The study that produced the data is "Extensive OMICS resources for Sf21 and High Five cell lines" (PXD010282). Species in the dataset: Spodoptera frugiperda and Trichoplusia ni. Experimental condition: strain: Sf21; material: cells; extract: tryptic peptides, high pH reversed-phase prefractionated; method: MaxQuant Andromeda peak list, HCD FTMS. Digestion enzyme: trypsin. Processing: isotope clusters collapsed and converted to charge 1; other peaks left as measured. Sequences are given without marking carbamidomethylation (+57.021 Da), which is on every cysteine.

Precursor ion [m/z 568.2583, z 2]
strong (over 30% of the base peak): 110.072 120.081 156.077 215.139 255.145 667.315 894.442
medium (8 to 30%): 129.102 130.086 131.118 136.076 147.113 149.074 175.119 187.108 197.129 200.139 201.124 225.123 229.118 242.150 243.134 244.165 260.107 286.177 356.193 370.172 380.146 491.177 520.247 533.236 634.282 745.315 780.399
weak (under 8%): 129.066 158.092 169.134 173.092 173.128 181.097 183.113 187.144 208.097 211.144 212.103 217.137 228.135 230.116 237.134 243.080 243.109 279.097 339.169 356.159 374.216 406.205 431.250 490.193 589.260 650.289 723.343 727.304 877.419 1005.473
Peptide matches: {"ELMQTYDVH": "99%"}
Modified residues: none | Elemental formula: C49H74N12O17S | Calculated monoisotopic mass: 1134.5016 Da | Share of listed intensity explained: 46% | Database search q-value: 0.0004 | Observed mass: 1134.502 Da
Matched peaks:
110.07  H immonium
136.08  Y immonium
156.08  y1
212.10  internal-QT-H2O
215.14  a2
225.12  b2-H2O
230.12  internal-QT
237.13  y2-H2O
243.13  b2
255.15  y2
260.11  internal-MQ
279.10  internal-YD
356.16  b3-H2O
370.17  y3
380.15  internal-TYD
533.24  y4
634.28  y5
745.32  y6-NH3